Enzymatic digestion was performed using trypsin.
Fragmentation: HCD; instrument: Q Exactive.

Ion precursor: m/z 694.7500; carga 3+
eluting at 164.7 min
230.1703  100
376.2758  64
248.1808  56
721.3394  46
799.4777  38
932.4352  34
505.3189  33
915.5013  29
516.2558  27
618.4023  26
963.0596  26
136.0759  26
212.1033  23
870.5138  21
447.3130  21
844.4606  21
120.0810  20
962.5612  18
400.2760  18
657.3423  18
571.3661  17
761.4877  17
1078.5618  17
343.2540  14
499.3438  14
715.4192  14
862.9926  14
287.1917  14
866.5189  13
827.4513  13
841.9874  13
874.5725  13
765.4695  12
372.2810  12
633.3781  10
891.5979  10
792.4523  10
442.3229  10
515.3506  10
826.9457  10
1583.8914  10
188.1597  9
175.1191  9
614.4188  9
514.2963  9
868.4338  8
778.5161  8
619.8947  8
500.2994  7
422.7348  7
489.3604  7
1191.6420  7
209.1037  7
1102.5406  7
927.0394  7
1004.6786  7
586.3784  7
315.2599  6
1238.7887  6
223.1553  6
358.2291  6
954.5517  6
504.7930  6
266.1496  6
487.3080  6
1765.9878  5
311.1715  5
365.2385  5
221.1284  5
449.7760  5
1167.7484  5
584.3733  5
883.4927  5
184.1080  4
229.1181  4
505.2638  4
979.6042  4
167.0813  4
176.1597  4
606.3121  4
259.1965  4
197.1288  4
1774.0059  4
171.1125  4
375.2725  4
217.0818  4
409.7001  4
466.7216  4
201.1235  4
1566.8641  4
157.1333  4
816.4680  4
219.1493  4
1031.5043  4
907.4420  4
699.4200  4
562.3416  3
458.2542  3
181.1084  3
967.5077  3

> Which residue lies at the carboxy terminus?
Lysine, K.

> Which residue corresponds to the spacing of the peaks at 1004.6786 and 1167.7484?
A difference of 163.0698 is observed; it matches tyrosine (Y), residue mass 163.0633.

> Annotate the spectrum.
y1+ 376.2758, y4+ 778.5161, y5+ 891.5979, y6+ 1004.6786, y7+ 1167.7484, y7++ 584.3733, y8+ 1238.7887, y8++ 619.8947, y11+ 1583.8914, y11++ 792.4523, y12++ 841.9874, b1+ 287.1917, b2+ 400.2760, b3+ 499.3438, b4+ 586.3784, b5+ 715.4192, b6+ 844.4606, b7+ 915.5013, b8+ 1078.5618, b9+ 1191.6420, y2-NH3+ 515.3506, y3-NH3+ 614.4188, y4-NH3+ 761.4877, y5-NH3+ 874.5725, y11-NH3+ 1566.8641, a1+ 259.1965, a2+ 372.2810, a6+ 816.4680, imm. F 120.0810, imm. Y 136.0759, tag ion 230.1703

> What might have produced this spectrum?
  [+229.1629]-GIVSEEAYILFVRK[+229.1629]: 0.99

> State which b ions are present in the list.
b1, b2, b3, b4, b5, b6, b7, b8 and b9.

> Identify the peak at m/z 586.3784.
The peak at m/z 586.3784 comes from b4+, that is, the first 4 residues (GIVS), charge 1+.

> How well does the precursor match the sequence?
That is an error of -0.4 ppm, since the calculated m/z is 694.7503.

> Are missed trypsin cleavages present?
1, after R13.